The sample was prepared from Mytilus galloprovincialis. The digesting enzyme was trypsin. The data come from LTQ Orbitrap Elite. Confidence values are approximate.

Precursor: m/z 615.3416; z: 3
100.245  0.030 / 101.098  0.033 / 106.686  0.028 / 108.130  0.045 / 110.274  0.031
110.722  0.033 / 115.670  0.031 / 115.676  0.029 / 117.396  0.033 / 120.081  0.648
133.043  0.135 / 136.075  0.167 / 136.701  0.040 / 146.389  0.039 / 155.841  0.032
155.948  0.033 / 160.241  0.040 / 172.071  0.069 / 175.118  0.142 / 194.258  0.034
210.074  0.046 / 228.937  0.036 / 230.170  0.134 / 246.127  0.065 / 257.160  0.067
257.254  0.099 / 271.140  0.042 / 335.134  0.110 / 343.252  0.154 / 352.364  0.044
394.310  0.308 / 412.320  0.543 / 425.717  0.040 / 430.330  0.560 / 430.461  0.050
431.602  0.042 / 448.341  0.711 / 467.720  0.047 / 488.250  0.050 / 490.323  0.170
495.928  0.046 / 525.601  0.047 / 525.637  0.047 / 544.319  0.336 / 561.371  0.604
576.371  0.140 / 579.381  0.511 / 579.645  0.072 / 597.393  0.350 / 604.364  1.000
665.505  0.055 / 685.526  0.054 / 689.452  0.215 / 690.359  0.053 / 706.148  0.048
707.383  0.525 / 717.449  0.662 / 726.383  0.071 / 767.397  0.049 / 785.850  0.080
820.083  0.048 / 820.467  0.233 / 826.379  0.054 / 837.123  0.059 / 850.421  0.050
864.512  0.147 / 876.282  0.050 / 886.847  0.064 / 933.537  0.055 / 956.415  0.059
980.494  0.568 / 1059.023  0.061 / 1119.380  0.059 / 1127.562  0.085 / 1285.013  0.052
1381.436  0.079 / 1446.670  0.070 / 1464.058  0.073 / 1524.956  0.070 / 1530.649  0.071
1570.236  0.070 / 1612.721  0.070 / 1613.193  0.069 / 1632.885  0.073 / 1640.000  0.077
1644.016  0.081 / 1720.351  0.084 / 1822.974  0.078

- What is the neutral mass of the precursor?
  The value is 1843.003 Da, the product of (m/z − 1.00728) and 3.

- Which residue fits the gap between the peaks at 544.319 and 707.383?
  For a gap of 163.064, the match is tyrosine (Y), with residue mass 163.063.

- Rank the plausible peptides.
  [TMT6plex]-LFNLFC[Carbamidomethyl]LYGNVVR
Certainty: 99%

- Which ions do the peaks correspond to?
  y1: 175.118
y5: 544.319
y6: 707.383
y7: 820.467
y8: 980.494
y9: 1127.562
b1: 343.252
b2: 490.323
b3: 604.364
b4: 717.449
b5: 864.512
y2-NH3: 257.160
y6-NH3: 690.359
a3: 576.371
a4: 689.452
int GN: 172.071
int GNV: 271.140
int YGN: 335.134
imm. F: 120.081
imm. C(cam): 133.043
imm. Y: 136.075
whole tag: 230.170

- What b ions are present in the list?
  b1, b2, b3, b4 and b5.